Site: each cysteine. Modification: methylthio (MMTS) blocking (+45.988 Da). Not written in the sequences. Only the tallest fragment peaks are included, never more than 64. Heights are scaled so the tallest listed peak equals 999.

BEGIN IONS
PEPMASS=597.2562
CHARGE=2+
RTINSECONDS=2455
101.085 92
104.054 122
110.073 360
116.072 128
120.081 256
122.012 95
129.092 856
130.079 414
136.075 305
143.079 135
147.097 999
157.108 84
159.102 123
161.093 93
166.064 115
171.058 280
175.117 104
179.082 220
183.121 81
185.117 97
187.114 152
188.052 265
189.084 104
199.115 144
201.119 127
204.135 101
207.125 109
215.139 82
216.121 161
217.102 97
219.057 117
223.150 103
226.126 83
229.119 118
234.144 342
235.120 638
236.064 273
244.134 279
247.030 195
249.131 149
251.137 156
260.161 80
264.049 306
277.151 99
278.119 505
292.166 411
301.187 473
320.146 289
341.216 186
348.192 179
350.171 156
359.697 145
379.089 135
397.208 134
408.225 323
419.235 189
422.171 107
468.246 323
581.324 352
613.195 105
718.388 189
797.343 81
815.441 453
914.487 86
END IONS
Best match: NCDPHIAYSK
Chance of being right: 99%
Modified residues: only the fixed ones
Calculated monoisotopic mass: 1192.5005 Da
Cleavages seen: 7 of 9
Observed mass: 1192.498 Da
Ion assignments:
234.144 y2
397.208 y3
468.246 y4
581.324 y5
718.388 y6
359.697 y6^2
815.441 y7
408.225 y7^2
264.049 b2
613.195 b5
348.192 int IAY
110.073 immonium H
136.075 immonium Y

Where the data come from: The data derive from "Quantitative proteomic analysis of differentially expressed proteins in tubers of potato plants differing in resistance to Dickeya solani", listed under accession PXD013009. Species of origin: Solanum tuberosum. Conditions of this sample: material: tuber tissue. The proteins underwent trypsin digestion. Acquisition was done on Q Exactive.